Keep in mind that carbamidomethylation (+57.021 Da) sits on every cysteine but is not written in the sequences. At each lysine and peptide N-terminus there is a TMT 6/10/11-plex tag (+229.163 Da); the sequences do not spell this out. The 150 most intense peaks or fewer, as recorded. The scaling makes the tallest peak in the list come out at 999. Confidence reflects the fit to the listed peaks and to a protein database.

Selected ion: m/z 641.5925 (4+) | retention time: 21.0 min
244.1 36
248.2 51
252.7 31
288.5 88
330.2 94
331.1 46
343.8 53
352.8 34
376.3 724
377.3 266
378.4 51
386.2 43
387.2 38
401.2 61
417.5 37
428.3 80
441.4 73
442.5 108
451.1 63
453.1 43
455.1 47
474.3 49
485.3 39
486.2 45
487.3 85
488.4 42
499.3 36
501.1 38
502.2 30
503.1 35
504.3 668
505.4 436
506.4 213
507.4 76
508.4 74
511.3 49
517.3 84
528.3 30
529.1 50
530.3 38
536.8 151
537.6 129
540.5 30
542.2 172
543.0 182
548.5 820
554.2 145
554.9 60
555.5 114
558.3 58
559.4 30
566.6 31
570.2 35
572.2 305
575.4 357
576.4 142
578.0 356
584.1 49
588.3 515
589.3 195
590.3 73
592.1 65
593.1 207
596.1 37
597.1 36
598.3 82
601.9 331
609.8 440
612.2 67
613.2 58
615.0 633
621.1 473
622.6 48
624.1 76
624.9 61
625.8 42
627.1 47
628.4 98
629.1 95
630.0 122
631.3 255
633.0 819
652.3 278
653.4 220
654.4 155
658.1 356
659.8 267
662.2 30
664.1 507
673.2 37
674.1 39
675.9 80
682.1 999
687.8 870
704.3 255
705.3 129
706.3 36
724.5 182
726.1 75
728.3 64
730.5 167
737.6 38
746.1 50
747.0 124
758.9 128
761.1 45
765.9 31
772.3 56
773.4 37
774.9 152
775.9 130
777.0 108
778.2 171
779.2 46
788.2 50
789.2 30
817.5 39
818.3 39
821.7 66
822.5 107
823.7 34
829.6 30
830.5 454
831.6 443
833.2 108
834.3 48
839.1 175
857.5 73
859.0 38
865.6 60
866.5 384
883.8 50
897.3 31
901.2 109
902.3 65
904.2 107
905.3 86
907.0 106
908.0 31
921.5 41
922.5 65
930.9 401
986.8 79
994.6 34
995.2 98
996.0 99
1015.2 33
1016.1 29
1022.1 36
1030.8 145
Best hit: EGTAPSENGETKAEEAQK
Posterior probability: 0.99
Other possibilities: none
Modifications: only the fixed ones; Calculated mass: 2562.3382 Da; Bonds covered: 11 of 17; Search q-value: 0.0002; Neutral mass: 2562.341 Da
Interpreted peaks: y1 (376.3); y2 (504.3); y3 (575.4); y4 (704.3); y5 (833.2); y8²⁺ (682.1); y10²⁺ (774.9); b3 (517.3); b4 (588.3); b9²⁺ (536.8); b12²⁺ (830.5); b14²⁺ (930.9); b15²⁺ (995.2); b16²⁺ (1030.8); y2-NH3 (487.3); y1 isotope (377.3); y3 isotope (576.4); b4 isotope (589.3); y4 isotope (705.3); y5 isotope (834.3)

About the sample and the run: The sample was prepared from Homo sapiens. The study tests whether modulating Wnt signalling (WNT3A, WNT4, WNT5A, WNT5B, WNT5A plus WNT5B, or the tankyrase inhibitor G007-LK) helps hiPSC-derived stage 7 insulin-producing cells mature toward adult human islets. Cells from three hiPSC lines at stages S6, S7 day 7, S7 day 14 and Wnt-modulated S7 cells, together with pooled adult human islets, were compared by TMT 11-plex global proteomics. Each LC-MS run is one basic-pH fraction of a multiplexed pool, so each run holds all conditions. Recorded for this sample: run type: fraction series; material: hiPSC-derived pancreatic endocrine cells and adult pancreatic islets (mixed in TMT pool); extract: basic pH reversed-phase peptide fraction. The protease here was trypsin. Fragmentation by CID; spectra measured on Orbitrap Fusion. Fragments were measured at unit resolution, so match them within 0.5 m/z.